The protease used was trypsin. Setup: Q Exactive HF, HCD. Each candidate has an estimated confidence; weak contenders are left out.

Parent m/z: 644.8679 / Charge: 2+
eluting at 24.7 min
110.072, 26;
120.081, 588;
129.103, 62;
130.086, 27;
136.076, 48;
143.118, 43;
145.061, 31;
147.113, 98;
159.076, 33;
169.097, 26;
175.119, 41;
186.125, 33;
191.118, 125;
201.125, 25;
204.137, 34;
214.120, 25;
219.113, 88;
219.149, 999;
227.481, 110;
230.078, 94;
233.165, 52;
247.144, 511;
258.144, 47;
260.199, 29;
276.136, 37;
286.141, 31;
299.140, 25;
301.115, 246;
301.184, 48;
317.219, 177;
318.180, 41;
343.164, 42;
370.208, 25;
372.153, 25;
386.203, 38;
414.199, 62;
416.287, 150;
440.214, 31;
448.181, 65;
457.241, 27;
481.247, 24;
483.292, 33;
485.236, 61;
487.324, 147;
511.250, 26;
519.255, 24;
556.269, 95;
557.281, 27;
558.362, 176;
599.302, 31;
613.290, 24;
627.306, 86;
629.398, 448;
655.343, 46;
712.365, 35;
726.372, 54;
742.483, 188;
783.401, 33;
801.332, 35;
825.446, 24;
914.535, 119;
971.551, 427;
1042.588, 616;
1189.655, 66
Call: VFAGD(cam)IAAAVGLK [90%]
Theoretical neutral mass: 1287.7187 Da; Precursor error: +2.0 ppm; Matched intensity: 81%; Cleavages seen: 12 of 12; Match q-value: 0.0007; Neutral mass: 1287.721 Da; Stretches of unproven order: none
Fragment assignments: 120.081 (immonium F), 129.103 (y1-H2O), 130.086 (y1-NH3), 147.113 (y1), 191.118 (internal FA-CO), 214.120 (internal AAA), 219.113 (internal FA), 219.149 (a2), 230.078 (internal GD(cam)), 247.144 (b2), 258.144 (internal D(cam)I-CO), 260.199 (y2), 276.136 (internal FAG), 286.141 (internal D(cam)I), 301.115 (internal AGD(cam)), 317.219 (y3), 318.180 (b3), 343.164 (internal GD(cam)I), 414.199 (internal AGD(cam)I), 416.287 (y4), 448.181 (internal FAGD(cam)), 487.324 (y5), 558.362 (y6), 629.398 (y7), 742.483 (y8), 914.535 (y9), 971.551 (y10), 1042.588 (y11), 1189.655 (y12)